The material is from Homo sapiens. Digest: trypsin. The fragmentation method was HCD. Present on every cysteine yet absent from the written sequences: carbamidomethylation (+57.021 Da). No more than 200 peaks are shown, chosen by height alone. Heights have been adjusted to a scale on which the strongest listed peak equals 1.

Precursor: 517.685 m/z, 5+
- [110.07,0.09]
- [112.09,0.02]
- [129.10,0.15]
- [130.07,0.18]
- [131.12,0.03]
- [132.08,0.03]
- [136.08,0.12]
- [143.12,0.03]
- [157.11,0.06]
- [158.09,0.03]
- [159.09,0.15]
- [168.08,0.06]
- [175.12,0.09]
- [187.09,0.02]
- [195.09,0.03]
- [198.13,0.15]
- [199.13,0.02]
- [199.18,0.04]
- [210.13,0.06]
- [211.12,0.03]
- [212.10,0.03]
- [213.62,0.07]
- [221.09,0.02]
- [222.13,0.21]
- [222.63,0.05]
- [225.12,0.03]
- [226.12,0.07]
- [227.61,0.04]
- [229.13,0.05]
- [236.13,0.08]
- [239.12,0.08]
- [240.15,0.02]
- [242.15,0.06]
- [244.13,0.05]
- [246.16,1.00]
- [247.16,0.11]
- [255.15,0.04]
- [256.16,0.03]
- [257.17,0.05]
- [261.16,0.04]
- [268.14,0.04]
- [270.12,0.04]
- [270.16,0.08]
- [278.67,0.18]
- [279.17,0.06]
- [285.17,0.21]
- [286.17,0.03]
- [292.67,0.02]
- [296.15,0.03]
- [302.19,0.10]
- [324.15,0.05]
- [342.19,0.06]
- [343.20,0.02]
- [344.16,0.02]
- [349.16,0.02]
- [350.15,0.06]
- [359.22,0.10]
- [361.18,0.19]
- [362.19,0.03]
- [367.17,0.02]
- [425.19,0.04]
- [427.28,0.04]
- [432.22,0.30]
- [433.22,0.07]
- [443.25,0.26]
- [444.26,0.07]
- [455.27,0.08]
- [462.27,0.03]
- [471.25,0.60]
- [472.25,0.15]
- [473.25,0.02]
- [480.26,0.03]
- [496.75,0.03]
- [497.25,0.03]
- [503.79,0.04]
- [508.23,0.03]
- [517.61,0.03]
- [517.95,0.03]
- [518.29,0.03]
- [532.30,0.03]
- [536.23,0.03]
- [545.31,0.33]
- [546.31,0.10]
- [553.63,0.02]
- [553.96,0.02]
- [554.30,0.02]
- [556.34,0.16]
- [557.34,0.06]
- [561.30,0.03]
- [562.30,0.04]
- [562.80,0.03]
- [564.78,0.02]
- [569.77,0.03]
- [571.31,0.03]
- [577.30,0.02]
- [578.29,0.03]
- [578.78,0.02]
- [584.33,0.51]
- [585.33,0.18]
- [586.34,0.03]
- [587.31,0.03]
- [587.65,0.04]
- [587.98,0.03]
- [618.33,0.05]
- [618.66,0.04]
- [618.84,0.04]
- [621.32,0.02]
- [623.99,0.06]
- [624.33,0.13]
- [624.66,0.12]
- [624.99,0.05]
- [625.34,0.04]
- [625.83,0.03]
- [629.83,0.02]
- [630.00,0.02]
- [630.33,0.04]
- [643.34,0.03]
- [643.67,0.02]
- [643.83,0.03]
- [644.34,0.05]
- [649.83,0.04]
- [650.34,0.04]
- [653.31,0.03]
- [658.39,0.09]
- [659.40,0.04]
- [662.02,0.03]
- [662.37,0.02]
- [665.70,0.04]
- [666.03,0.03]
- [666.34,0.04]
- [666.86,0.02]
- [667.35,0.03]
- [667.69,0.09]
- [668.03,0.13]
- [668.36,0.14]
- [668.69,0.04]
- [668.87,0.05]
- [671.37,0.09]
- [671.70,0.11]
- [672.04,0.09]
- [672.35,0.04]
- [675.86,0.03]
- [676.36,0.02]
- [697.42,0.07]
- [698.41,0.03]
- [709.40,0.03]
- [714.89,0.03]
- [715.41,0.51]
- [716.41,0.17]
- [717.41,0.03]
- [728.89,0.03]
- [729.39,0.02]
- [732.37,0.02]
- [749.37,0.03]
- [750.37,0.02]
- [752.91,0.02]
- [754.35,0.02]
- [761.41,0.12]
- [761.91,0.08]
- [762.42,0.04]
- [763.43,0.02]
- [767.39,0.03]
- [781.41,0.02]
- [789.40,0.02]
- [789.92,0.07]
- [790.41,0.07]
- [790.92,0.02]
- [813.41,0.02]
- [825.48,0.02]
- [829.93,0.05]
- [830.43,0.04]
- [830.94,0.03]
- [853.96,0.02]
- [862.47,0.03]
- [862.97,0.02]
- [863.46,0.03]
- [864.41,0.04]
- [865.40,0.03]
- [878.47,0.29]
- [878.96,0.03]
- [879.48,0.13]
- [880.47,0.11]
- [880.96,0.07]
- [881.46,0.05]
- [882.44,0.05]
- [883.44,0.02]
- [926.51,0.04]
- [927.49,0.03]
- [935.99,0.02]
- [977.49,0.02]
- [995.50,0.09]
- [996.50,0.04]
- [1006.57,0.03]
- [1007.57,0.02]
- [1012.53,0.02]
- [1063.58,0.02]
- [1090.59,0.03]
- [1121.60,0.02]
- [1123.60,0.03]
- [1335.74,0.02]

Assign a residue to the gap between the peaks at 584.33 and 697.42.
The residue matching the gap of 113.09 is leucine or isoleucine (L/I), residue mass 113.08.

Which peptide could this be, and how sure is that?
RQWLLQTHWTLDKYGILADAR - 0.99

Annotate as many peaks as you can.
246.16 = y2, 471.25 = b3, 584.33 = b4, 715.41 = y7, 545.31 = y5, 432.22 = y4, 878.47 = y8, 443.25 = a3, 285.17 = b2, 361.18 = y3, 585.33 = b4 iso1, 716.41 = y7 iso1, 556.34 = a4, 472.25 = b3 iso1, 159.09 = Imm-W, 668.36 = y17^3 iso2, 879.48 = y8 iso1, 668.03 = y17^3 iso1, 761.41 = y13^2, 136.08 = Imm-Y, 247.16 = y2 iso1, 546.31 = y5 iso1, 667.69 = y17^3, 175.12 = y1, 110.07 = Imm-H, 658.39 = y6, 239.12 = internal TH, 761.91 = y13^2 iso1, 236.13 = b3^2, 697.42 = b5, 444.26 = a3 iso1, 433.22 = y4 iso1, 789.92 = b12^2, 790.41 = b12^2 iso1, 242.15 = internal LQ, 157.11 = y1-H2O, 557.34 = a4 iso1, 244.13 = internal DK, 829.93 = y14^2, 324.15 = internal HW, 257.17 = a2, 229.13 = y2-NH3, 830.43 = y14^2 iso1, 668.69 = y17^3 iso3, 425.19 = internal THW, 227.61 = b3-NH3^2, 587.65 = y15^3 iso1, 762.42 = y13^2 iso2, 503.79 = y9^2, 268.14 = b2-NH3, 630.33 = y16^3 iso1, 659.40 = y6 iso1, 480.26 = internal LQTH, 532.30 = b8^2, 587.31 = y15^3, 1006.57 = y9, 296.15 = internal HW-CO, 675.86 = b10^2, 158.09 = y1-NH3, 211.12 = internal TH-CO, 286.17 = b2 iso1, 561.30 = y10^2, 667.35 = b10-H2O^2 iso1, 586.34 = b4 iso2, 362.19 = y3 iso1, 587.98 = y15^3 iso2, 853.96 = b13^2, 1121.60 = y10, 221.09 = internal YG, 367.17 = internal QTH, 553.96 = y14^3 iso1, 292.67 = b4^2, 473.25 = b3 iso2, 1007.57 = y9 iso1, 666.86 = b10-H2O^2, 344.16 = y3-NH3, 343.20 = internal LQT, 825.48 = b6, 112.09 = Imm-R-NH3, 781.41 = b12-NH3^2, 790.92 = b12^2 iso2, 554.30 = y14^3 iso2, 676.36 = b10^2 iso1, 1063.58 = b8, 630.00 = y16^3, 349.16 = internal QTH-H2O, 1335.74 = y12, 553.63 = y14^3

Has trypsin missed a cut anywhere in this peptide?
2 left uncut: after R1 and K13.

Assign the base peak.
Ion: y2. m/z: 246.16. Corresponds to the last 2 residues (AR), charge 1+.